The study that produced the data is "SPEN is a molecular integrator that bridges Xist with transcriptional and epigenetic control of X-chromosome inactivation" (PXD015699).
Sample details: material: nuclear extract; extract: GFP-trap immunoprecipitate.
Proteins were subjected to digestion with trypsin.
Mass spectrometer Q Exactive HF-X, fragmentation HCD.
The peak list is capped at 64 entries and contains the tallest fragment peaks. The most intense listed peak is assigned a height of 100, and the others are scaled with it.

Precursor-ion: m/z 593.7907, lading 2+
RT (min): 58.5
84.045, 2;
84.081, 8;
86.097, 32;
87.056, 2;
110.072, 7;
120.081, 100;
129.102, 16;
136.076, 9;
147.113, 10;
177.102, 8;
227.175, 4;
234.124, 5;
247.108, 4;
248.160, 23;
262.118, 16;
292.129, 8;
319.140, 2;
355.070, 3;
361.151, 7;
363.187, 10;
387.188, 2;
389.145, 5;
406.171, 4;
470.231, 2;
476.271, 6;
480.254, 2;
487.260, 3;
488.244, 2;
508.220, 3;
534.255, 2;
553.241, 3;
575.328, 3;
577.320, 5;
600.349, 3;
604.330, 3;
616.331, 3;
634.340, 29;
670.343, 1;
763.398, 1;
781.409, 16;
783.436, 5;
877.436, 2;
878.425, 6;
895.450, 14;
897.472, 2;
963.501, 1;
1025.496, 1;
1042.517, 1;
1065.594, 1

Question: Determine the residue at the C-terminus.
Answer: Lysine (K).

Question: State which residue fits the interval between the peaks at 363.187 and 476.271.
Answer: The difference is 113.084, which corresponds to leucine or isoleucine (L/I), residue mass 113.084.

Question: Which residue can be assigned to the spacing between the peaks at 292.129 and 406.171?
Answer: The residue mass of asparagine (N) is 114.043, which matches the gap of 114.042.

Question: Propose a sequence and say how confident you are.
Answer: SGFNFGTLDTK
Conf.: firm

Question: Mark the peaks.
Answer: 147.113 -> y(1); 248.160 -> y(2); 363.187 -> y(3); 476.271 -> y(4); 577.320 -> y(5); 634.340 -> y(6); 781.409 -> y(7); 895.450 -> y(8); 1042.517 -> y(9); 292.129 -> b(3); 406.171 -> b(4); 553.241 -> b(5); 129.102 -> y(1)-H2O; 616.331 -> y(6)-H2O; 763.398 -> y(7)-H2O; 877.436 -> y(8)-H2O; 878.425 -> y(8)-NH3; 1025.496 -> y(9)-NH3; 389.145 -> b(4)-NH3; 234.124 -> internal-FN-CO; 262.118 -> internal-FN; 319.140 -> internal-GFN; 387.188 -> internal-GTLD; 84.081 -> K-NH3 immonium; 86.097 -> L/I immonium; 87.056 -> N immonium; 120.081 -> F immonium

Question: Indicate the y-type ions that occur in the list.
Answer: y1, y2, y3, y4, y5, y6, y7, y8 and y9.

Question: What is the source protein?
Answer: Nuclear pore complex protein Nup153 (Nup153, E9Q3G8), residues 1035 to 1045.